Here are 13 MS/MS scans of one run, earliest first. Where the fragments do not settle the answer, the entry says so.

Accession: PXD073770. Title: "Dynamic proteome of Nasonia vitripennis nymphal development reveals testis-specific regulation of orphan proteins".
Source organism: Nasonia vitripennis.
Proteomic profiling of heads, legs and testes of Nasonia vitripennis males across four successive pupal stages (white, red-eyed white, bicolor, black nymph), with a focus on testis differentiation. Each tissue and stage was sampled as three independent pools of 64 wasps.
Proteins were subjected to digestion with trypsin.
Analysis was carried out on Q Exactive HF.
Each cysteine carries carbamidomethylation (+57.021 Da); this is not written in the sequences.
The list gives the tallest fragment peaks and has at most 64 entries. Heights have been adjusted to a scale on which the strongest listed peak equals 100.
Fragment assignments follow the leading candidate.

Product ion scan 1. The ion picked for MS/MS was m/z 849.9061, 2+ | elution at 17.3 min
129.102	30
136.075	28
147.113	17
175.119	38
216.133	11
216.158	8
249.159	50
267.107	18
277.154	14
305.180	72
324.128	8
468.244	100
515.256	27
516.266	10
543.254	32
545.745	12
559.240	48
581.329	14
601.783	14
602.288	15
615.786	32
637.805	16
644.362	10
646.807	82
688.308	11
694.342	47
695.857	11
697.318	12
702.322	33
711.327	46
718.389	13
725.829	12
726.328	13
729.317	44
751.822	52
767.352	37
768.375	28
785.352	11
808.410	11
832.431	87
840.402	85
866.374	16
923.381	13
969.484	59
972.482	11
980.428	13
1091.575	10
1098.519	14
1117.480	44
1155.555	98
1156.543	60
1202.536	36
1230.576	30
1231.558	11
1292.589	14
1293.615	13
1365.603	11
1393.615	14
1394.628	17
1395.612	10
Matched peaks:
147.113: y1 +K
305.180: y3 +GT
468.244: y4 +Y
581.329: y5 +L
718.389: y6 +H
832.431: y8 +GG
969.484: y9 +H
1098.519: y10 +E
1155.555: y11 +G
1292.589: y12 +H
646.807: y12++
711.327: y13++ +E
277.154: b2 +YL
543.254: b4 +EH
729.317: b6 +GE
866.374: b7 +H
980.428: b9 +GG
1117.480: b10 +H
559.240: b10++
1230.576: b11 +L
615.786: b11++
1393.615: b12 +Y
697.318: b12++
725.829: b13++ +G
129.102: y1-H2O
637.805: y12-H2O++
702.322: y13-H2O++
688.308: b12-H2O++
767.352: b14-H2O++
249.159: a2
515.256: a4
840.402: precursor-H2O++
267.107: internal-EH
324.128: internal-EHG
136.075: Y immonium
726.328: b13++ isotope
1394.628: b12 isotope
Peptide candidates:
1) YLEHGEHGGHLYGTK isolated at M+1: 99%
Bond coverage: 12 of 14; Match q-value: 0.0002; Precursor neutral mass: 1697.798 Da (M+1 peak)

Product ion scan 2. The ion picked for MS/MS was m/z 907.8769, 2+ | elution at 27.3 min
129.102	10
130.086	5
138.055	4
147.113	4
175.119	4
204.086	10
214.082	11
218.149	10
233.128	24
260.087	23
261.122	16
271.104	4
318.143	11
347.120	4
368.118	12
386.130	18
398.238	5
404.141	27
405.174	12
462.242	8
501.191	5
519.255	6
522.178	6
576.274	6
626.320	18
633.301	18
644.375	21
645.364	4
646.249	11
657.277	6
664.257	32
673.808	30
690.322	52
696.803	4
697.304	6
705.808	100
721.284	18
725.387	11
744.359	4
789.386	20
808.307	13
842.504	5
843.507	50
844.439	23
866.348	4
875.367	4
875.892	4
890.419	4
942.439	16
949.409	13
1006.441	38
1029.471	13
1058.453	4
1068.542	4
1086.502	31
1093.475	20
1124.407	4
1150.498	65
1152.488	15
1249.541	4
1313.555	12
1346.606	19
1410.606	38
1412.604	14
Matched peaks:
147.113: y1 +K
218.149: y2 +A
462.242: y4 +PM[+15.9949]
519.255: y5 +G
576.274: y6 +G
633.301: y7 +G
690.322: y8 +G
789.386: y9 +V
949.409: y10 +C
1006.441: y11 +G
1093.475: y12 +S
1150.498: y13 +G
1313.555: y14 +Y
657.277: y14++
1410.606: y15 +P
705.808: y15++
404.141: b5
501.191: b6 +P
664.257: b7 +Y
721.284: b8 +G
808.307: b9 +S
129.102: y1-H2O
130.086: y1-NH3
398.238: y4-CH4SO
626.320: y8-CH4SO
725.387: y9-CH4SO
942.439: y11-CH4SO
1029.471: y12-CH4SO
1086.502: y13-CH4SO
1346.606: y15-CH4SO
673.808: y15-CH4SO++
696.803: y15-H2O++
697.304: y15-NH3++
214.082: b3-H2O
271.104: b4-H2O
386.130: b5-H2O
646.249: b7-H2O
233.128: internal-PY-CO
260.087: internal-SGD
261.122: internal-PY
318.143: internal-PYG
347.120: internal-SSGD
405.174: internal-PYGS
Peptide candidates:
1) GSSGDPYGSGCVGGGGPM[+15.9949]AK isolated at M+1: 98%
Bond coverage: 14 of 19; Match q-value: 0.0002; Precursor neutral mass: 1813.739 Da (M+1 peak)

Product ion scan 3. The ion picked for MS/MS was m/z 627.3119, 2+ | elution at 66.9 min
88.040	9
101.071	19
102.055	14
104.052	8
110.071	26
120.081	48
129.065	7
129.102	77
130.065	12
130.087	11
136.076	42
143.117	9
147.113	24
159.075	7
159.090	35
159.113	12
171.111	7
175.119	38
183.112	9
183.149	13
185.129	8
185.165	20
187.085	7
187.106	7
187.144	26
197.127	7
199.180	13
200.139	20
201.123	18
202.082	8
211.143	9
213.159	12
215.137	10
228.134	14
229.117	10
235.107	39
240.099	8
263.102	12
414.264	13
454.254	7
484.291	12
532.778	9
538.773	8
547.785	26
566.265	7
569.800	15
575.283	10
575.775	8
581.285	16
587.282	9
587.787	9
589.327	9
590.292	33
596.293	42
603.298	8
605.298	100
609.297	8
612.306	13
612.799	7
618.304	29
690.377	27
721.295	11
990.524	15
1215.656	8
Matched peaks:
175.119: y1 +R
589.327: y5
690.377: y6 +T
990.524: y9 +SNV
263.102: b2 +DF
88.040: a1
235.107: a2
618.304: precursor-NH3++
120.081: F immonium
Peptide candidates:
1) DFSNVTDVISR isolated at M+1: 45%
Precursor neutral mass: 1252.609 Da (M+1 peak)

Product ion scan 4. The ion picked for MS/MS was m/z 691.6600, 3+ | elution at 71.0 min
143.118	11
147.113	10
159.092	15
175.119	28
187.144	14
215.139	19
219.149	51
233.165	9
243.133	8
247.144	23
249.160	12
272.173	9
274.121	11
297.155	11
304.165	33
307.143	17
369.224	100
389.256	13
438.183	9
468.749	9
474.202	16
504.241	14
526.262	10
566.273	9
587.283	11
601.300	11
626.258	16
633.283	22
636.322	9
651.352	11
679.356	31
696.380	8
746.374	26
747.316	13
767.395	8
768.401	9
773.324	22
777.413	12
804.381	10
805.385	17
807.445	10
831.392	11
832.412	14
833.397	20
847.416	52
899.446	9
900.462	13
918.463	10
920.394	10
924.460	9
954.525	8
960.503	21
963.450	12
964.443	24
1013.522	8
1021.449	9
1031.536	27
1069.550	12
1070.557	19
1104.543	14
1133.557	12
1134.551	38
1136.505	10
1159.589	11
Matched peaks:
147.113: y1 +K
307.143: y2 +C
438.183: y3 +M
626.258: y5 +ST
773.324: y6 +F
920.394: y7 +F
1021.449: y8 +T
566.273: b4
679.356: b5 +L
807.445: b6 +K
468.749: b7++ +E
526.262: b8++ +D
1134.551: b9-H2O
Peptide candidates:
1) FRDFLKEDTFFSTMCK isolated at M+1: 99%
Bond coverage: 11 of 15; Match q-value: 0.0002; Precursor neutral mass: 2071.958 Da (M+1 peak)

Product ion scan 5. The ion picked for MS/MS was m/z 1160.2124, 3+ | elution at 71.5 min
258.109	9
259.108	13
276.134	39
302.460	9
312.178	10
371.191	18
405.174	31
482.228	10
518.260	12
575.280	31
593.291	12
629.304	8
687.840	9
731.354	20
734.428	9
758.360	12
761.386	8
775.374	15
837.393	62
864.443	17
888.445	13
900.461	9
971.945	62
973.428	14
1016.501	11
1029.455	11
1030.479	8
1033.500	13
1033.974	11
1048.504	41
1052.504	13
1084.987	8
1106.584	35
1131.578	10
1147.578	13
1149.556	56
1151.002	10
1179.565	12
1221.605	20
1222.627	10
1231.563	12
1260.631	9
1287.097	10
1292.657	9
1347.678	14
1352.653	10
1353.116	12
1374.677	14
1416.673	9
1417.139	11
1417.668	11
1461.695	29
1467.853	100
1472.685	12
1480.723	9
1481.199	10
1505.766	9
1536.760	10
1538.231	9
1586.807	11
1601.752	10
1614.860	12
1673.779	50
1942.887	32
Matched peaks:
312.178: y2 +HR
593.291: y5 +GSH
864.443: y8 +GTL
1052.504: y10 +GM
1149.556: y11 +P
575.280: y11++
1374.677: y13 +PQ
687.840: y13++
1461.695: y14 +S
731.354: y14++
1673.779: y16 +PD
837.393: y16++
1942.887: y19 +PGD
971.945: y19++
1029.455: y20++ +D
1231.563: y23++ +YLQ
1601.752: y29++
276.134: b2 +FQ
405.174: b3 +E
518.260: b4 +L
888.445: b7 +QEL
1016.501: b8 +Q
1179.565: b9 +Y
1292.657: b10 +L
1084.987: y21-NH3++
259.108: b2-NH3
258.109: internal-QE
371.191: internal-QEL
Peptide candidates:
1) FQELQELQYLQDPGDPDSPQPGMGTLGSHHR isolated at M+1: 99%
Bond coverage: 17 of 30; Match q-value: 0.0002; Precursor neutral mass: 3477.615 Da (M+1 peak)

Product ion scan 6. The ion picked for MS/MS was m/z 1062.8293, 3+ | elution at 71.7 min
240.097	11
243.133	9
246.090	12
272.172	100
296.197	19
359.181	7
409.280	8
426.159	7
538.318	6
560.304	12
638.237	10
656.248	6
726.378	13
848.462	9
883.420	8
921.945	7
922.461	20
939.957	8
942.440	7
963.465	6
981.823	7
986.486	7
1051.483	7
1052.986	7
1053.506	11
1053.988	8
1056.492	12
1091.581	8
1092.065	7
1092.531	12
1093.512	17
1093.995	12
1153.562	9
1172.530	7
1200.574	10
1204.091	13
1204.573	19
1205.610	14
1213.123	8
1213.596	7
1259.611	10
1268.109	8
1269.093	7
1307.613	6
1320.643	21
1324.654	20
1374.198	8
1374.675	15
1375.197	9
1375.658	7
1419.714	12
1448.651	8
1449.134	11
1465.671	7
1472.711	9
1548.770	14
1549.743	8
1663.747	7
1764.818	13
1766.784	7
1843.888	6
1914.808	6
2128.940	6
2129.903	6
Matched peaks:
272.172: y2 +PR
726.378: y6
942.440: y8 +SE
1172.530: y10 +TE
1093.512: y19++
1200.574: y21++ +TI
1307.613: y23++ +TI
1053.506: y9-H2O
240.097: b2-H2O
426.159: b4-H2O
656.248: b6-H2O
1449.134: b26-H2O++
Peptide candidates:
1) Q[+0.9840]QADETITISFNVNHTVDTESEPEIDPR: 30%
2) QQADETITISFNVN[+0.9840]HTVDTESEPEIDPR: 15%
3) QQADETITISFNVNHTVDTESEPEIDPR isolated at M+1: 15%
4) QQADETITISFN[+0.9840]VNHTVDTESEPEIDPR: 10%
Precursor neutral mass: 3185.466 Da

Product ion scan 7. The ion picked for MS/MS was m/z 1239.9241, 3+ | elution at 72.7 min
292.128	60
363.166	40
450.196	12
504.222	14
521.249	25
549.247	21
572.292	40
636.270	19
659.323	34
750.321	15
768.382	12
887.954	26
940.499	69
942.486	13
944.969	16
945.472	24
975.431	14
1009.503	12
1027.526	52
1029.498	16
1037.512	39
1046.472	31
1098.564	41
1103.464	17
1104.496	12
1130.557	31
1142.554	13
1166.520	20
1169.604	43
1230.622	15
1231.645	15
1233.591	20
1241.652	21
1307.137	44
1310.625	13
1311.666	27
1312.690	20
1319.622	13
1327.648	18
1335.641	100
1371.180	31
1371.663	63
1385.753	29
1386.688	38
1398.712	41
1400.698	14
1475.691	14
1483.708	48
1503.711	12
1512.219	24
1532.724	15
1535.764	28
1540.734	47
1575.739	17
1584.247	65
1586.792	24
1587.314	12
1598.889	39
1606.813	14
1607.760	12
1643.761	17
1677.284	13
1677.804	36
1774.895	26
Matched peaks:
572.292: y4
659.323: y5 +S
940.499: y8 +PAL
1027.526: y9 +S
1098.564: y10 +A
1169.604: y11 +A
1311.666: y13 +AA
1398.712: y14 +S
1535.764: y15 +H
768.382: y15++
1606.813: y16 +A
1774.895: y18 +PA
887.954: y18++
944.969: y19++ +N
1037.512: y21++ +GQ
1130.557: y22++ +W
1307.137: y25++ +PQQ
1335.641: y26++ +G
1371.180: y27++ +A
1483.708: y29++ +PQ
1512.219: y30++ +G
1540.734: y31++ +G
1584.247: y32++ +S
1677.284: y33++ +W
292.128: b3 +GYA
363.166: b4 +A
549.247: b5 +W
636.270: b6 +S
750.321: b8 +GG
975.431: b10 +PQ
1046.472: b11 +A
1009.503: y9-H2O
1503.711: y30-NH3++
1575.739: y32-NH3++
521.249: a5
1233.591: precursor-NH3+++
945.472: y19++ isotope
Peptide candidates:
1) GYAAWSGGPQAGPQQWGQNPAAHSAAAASPALSPWNR isolated at M+2: 99%
Bond coverage: 23 of 36; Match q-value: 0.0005; Precursor neutral mass: 3716.750 Da (M+2 peak)

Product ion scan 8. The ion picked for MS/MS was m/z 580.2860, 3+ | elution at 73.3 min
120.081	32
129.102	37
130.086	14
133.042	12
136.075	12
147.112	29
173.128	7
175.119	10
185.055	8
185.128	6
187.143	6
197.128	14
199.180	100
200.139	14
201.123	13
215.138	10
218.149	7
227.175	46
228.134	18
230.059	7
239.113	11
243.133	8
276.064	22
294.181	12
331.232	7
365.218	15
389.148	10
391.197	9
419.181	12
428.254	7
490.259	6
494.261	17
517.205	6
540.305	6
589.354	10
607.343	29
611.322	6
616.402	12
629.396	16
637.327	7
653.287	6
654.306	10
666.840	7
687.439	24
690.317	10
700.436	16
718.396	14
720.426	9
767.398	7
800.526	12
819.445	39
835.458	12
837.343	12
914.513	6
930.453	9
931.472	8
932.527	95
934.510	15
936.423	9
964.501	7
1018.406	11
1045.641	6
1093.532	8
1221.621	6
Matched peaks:
147.112: y1 +K
294.181: y2 +F
365.218: y3 +A
494.261: y4 +E
607.343: y5 +L
720.426: y6 +I
835.458: y7 +D
964.501: y8 +E
1093.532: y9 +E
1221.621: y10 +K
611.322: y10++
276.064: b2 +CD
389.148: b3 +L
517.205: b4 +Q
1018.406: b8
129.102: y1-H2O
130.086: y1-NH3
666.840: y11-NH3++
133.042: a1
120.081: F immonium
Peptide candidates:
1) CDLQKEEDILEAFK isolated at M+1: 99%
Bond coverage: 12 of 13; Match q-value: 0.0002; Precursor neutral mass: 1737.836 Da (M+1 peak)

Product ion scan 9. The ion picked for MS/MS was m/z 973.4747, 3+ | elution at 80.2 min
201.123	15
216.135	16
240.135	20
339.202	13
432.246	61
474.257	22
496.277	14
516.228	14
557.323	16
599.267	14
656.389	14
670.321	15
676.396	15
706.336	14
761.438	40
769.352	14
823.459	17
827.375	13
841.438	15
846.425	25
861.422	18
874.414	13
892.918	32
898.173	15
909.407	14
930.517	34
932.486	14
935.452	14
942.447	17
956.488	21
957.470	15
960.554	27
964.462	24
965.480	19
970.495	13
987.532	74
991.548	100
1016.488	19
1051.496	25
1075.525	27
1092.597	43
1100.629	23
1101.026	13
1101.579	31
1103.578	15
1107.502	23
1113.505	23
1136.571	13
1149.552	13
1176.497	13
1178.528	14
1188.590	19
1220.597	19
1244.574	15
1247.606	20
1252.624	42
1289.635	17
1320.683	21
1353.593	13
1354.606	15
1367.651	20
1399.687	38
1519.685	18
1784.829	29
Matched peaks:
676.396: y6
823.459: y7 +F
991.548: y9 +PA
496.277: y9++
1092.597: y10 +T
1252.624: y11 +C
1399.687: y12 +F
216.135: b2 +SK
841.438: b8
970.495: b9 +E
557.323: y5-H2O
Peptide candidates:
1) SKLPNEATEMTGCVFCTPAFTSLVEK isolated at M+1: 90%
Bond coverage: 9 of 25; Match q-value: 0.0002; Precursor neutral mass: 2917.402 Da (M+1 peak)

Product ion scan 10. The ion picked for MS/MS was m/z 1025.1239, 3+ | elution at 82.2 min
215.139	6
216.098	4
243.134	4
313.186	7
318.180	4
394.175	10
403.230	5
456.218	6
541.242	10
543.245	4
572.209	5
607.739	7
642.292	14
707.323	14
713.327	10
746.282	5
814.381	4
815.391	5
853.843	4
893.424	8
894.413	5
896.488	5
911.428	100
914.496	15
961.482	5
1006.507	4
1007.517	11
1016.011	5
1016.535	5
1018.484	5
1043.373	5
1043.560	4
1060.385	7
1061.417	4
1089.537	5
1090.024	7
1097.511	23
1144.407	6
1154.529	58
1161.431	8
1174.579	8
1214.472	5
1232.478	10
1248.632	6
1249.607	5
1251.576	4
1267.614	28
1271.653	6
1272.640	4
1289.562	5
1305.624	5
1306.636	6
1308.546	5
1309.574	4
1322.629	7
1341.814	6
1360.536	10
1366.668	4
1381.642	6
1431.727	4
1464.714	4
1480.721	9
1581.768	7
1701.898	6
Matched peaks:
394.175: y3 +CSK
541.242: y4 +F
642.292: y5 +T
713.327: y6 +A
814.381: y7 +T
911.428: y8 +P
456.218: y8++
1097.511: y9 +W
1154.529: y10 +G
1267.614: y11 +L
1366.668: y12 +V
1480.721: y14 +GG
1581.768: y15 +T
313.186: b3 +QAI
543.245: b5 +DD
1060.385: b9
1161.431: b10 +T
1232.478: b11 +A
1360.536: b12 +Q
893.424: y8-H2O
894.413: y8-NH3
1249.607: y11-H2O
1043.373: b9-NH3
1144.407: b10-NH3
1214.472: b11-H2O
216.098: internal-TGG
815.391: y7 isotope
Peptide candidates:
1) QAIDDDCNQTAQMTGGVLGWPTATFCSK isolated at M+1: 99%
Bond coverage: 18 of 27; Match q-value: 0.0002; Precursor neutral mass: 3072.350 Da (M+1 peak)

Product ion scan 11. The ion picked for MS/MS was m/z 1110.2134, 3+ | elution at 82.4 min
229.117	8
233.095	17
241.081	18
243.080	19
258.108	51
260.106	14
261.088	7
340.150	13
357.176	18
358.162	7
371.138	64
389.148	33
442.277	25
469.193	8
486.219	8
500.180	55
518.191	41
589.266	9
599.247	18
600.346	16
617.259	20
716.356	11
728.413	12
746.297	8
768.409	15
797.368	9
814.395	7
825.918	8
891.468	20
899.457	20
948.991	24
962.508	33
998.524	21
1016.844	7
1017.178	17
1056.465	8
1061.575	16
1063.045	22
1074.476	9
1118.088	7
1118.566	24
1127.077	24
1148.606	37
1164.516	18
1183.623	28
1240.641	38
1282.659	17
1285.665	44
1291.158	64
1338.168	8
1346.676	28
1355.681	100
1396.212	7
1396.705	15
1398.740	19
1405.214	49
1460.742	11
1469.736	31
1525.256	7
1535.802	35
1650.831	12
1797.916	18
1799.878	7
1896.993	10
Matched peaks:
442.277: y4
600.346: y6 +GT
728.413: y7 +Q
891.468: y8 +Y
962.508: y9 +A
1061.575: y10 +V
1148.606: y11 +S
1285.665: y12 +H
1398.740: y13 +L
1535.802: y14 +H
768.409: y14++
1650.831: y15 +D
825.918: y15++
1797.916: y16 +F
899.457: y16++
1896.993: y17 +V
948.991: y17++
998.524: y18++ +V
1063.045: y19++ +E
1127.077: y20++ +Q
1183.623: y21++ +L
1240.641: y22++ +N
1291.158: y23++ +T
1355.681: y24++ +E
1405.214: y25++ +V
1469.736: y26++ +E
261.088: b2 +EM
389.148: b3 +Q
518.191: b4 +E
617.259: b5 +V
746.297: b6 +E
1074.476: b9 +TNL
1118.566: y20-NH3++
1282.659: y23-NH3++
1346.676: y24-H2O++
1396.212: y25-H2O++
1396.705: y25-NH3++
1460.742: y26-H2O++
1525.256: y27-NH3++
243.080: b2-H2O
371.138: b3-H2O
500.180: b4-H2O
599.247: b5-H2O
1056.465: b9-H2O
233.095: a2
589.266: a5
229.117: internal-EV
258.108: internal-QE
260.106: internal-MQ
340.150: internal-EVE-H2O
357.176: internal-QEV
358.162: internal-EVE
486.219: internal-QEVE
Peptide candidates:
1) EMQEVETNLQEVVFDHLHSVAYQGTPLGR isolated at M+2: 99%
Bond coverage: 23 of 28; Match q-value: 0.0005; Precursor neutral mass: 3327.618 Da (M+2 peak)

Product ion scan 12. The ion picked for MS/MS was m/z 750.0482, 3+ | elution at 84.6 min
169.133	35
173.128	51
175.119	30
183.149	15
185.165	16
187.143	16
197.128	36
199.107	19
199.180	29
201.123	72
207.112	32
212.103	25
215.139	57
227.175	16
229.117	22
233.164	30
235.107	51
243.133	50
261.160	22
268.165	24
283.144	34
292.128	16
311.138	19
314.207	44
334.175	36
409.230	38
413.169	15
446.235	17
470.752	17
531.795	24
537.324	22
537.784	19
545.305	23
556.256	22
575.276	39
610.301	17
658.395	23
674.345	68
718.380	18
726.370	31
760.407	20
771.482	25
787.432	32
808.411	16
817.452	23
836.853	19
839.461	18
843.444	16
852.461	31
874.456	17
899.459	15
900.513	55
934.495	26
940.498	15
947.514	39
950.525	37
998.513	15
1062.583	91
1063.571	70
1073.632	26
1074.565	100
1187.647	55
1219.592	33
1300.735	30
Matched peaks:
446.235: y4
575.276: y5 +E
674.345: y6 +V
787.432: y7 +L
934.495: y8 +F
235.107: b2 +AY
334.175: b3 +V
201.123: y2-NH3
207.112: a2
Peptide candidates:
1) AYVVYQLCSVEFLVENNAK isolated at M+2: 90%
Bond coverage: 7 of 18; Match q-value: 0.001; Precursor neutral mass: 2247.123 Da (M+2 peak)

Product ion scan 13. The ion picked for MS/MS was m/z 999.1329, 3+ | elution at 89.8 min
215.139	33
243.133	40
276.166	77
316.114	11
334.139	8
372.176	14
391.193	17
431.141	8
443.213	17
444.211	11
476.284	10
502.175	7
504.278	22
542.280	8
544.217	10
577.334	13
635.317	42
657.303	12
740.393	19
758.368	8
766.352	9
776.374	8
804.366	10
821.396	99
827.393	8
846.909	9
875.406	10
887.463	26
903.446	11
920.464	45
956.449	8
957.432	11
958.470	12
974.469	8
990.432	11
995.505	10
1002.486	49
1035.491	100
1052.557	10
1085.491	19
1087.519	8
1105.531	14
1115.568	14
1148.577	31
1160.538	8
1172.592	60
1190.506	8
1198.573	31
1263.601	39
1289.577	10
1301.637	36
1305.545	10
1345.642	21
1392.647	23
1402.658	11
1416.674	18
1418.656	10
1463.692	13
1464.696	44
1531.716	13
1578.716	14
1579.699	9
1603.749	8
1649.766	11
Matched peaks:
276.166: y2 +TR
391.193: y3 +D
504.278: y4 +L
635.317: y5 +M
821.396: y6 +W
920.464: y7 +V
1035.491: y8 +D
1148.577: y9 +I
1263.601: y10 +D
1392.647: y11 +E
1463.692: y12 +A
1578.716: y13 +D
243.133: b2 +LE
372.176: b3 +E
443.213: b4 +A
542.280: b5 +V
657.303: b6 +D
957.432: b8 +YH
1085.491: b9 +Q
1198.573: b10 +L
1345.642: b11 +F
1416.674: b12 +A
1531.716: b13 +D
766.352: b13++
804.366: y6-NH3
903.446: y7-NH3
1160.538: y19-H2O++
215.139: a2
316.114: internal-DAE
334.139: internal-FAD
431.141: internal-DAED
544.217: internal-DYHQ
1464.696: y12 isotope
Peptide candidates:
1) LEEAVDYHQLFADAEDIDVWMLDTR isolated at M+1: 99%
Bond coverage: 21 of 24; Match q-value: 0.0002; Precursor neutral mass: 2994.377 Da (M+1 peak)